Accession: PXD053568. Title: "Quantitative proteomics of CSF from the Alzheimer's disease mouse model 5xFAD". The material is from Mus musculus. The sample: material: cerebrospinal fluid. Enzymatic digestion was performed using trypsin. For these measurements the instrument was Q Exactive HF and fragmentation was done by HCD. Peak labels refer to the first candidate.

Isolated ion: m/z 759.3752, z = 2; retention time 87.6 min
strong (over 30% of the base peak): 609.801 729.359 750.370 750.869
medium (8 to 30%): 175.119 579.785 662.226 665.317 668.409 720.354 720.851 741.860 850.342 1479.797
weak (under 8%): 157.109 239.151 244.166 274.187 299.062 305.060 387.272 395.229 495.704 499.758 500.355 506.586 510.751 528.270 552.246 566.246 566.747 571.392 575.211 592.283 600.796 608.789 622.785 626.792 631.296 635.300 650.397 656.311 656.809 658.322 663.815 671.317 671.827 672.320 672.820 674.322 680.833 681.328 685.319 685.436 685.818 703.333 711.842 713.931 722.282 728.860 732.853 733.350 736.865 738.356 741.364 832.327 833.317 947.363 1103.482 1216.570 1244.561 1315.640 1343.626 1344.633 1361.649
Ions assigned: none
Call: no peptide assigned